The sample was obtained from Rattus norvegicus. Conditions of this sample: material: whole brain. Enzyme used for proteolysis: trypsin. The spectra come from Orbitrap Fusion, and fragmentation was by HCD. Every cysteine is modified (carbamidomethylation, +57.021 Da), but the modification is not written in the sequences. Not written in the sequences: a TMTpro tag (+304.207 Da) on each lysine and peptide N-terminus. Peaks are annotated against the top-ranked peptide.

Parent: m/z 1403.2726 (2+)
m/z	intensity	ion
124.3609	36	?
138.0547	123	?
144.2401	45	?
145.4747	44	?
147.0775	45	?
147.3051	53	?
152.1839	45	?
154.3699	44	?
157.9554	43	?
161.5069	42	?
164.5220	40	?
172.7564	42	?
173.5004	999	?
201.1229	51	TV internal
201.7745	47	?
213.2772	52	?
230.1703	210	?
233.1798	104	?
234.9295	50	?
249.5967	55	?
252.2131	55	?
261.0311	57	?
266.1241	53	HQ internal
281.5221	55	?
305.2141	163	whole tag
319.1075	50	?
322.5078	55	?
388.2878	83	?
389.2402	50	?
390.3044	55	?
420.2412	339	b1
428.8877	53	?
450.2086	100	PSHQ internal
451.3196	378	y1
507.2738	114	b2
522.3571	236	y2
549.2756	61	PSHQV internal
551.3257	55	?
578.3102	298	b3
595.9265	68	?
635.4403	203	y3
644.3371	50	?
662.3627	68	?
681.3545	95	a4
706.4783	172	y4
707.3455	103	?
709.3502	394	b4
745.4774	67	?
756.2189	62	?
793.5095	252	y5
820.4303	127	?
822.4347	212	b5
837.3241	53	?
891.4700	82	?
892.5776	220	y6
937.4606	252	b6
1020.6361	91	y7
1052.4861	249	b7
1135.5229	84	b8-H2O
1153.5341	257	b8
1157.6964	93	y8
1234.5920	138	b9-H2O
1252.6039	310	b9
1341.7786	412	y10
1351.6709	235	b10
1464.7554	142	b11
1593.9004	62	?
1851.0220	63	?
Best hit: DSAMIDDTVVIPSHQVSALAK
Posterior probability: 99%
Elemental formula: C110[13C]14H207N27[15N]4O39S
Monoisotopic mass: 2804.5239 Da
Error: +2.4 ppm
Matched intensity: 62%
Backbone bonds with an ion: 19 of 20
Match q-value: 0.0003
Precursor neutral mass: 2804.531 Da
Order taken from the database: P12-S13